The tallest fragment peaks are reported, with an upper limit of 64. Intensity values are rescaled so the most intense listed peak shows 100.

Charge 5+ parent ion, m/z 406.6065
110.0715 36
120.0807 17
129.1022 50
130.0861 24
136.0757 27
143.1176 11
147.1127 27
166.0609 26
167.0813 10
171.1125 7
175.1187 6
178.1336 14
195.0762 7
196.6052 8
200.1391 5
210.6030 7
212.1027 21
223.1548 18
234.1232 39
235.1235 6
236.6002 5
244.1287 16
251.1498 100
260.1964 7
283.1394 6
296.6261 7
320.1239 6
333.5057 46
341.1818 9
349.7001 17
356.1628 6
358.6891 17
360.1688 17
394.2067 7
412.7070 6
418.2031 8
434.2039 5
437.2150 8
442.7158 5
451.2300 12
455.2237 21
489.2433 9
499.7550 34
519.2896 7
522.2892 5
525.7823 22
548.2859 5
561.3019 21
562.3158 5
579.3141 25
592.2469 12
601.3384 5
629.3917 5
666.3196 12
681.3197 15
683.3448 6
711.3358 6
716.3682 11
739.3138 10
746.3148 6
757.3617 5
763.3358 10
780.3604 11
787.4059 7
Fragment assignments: y1 +K 147.1127, y2 +L 260.1964, y4 +DF 522.2892, y5 +G 579.3141, y6 +H 716.3682, y6++ 358.6891, y7 +A 787.4059, y7++ 394.2067, y8++ +N 451.2300, y9++ +P 499.7550, y9+++ 333.5057, b2 +LH 251.1498, y1-H2O 129.1022, y1-NH3 130.0861, y5-H2O 561.3019, y8-NH3++ 442.7158, a2 223.1548, internal NP 212.1027, internal DK 244.1287, internal PNA 283.1394, internal GDF 320.1239, internal PDK 341.1818, internal PDKN 455.2237, internal PNAHGD 592.2469, internal PDKNPN 666.3196, imm H 110.0715, imm F 120.0807
Top candidate: LHPDKNPNNPNAHGDFLK isolated at M+1 (confidence 0.90)
Mods: none | Calculated mass: 2026.9973 Da | Share of listed intensity explained: 60% | Source protein: DnaJ homolog subfamily C member 10 (DNAJC10, Q8IXB1) | Location: 62-79 | Species: Homo sapiens | Measured neutral mass: 2027.996 Da (M+1 peak)

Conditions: The sample was obtained from Homo sapiens. Digest: trypsin. Dissociation method: HCD.